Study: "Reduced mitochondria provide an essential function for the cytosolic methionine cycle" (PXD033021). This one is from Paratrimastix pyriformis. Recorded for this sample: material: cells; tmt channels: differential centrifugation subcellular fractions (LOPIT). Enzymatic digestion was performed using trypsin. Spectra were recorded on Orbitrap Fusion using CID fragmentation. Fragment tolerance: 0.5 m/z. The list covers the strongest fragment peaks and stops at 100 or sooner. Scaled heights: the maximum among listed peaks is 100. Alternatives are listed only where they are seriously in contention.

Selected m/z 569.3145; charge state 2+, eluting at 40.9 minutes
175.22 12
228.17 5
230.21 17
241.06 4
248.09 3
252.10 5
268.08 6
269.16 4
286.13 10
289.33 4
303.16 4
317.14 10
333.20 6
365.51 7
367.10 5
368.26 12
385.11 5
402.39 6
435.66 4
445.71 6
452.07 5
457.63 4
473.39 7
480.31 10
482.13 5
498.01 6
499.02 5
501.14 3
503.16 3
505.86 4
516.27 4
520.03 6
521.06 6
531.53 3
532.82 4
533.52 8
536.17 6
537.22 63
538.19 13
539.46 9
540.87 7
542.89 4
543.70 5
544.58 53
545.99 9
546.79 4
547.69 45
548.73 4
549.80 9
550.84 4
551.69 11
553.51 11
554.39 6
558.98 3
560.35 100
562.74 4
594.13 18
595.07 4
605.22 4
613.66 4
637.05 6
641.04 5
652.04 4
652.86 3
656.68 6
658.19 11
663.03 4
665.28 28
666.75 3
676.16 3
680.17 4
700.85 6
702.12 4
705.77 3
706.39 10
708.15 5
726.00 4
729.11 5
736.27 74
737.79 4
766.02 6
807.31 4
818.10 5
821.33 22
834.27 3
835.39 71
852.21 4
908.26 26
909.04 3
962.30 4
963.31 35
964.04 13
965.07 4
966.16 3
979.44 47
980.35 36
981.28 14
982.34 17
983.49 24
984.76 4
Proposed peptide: (tmt)-SYNAAVQR (secure)
PTMs: a TMT 6/10/11-plex tag on the N-terminus | Molecular formula: C46[13C]4H81N14[15N]O15 | Monoisotopic mass: 1136.6141 Da | Explained intensity: 40% | Backbone bonds with an ion: 7 of 7 | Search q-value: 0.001 | Specificity: one end was not made by the enzyme | Order taken from the database: none
Matched peaks:
175.22 y1
286.13 y2-NH3
303.16 y2
317.14 b1
480.31 b2
544.58 y5
560.35 parent-H2O 2+
594.13 b3
595.07 b3 isotope
658.19 y6
665.28 b4
736.27 b5
821.33 y7
835.39 b6
963.31 b7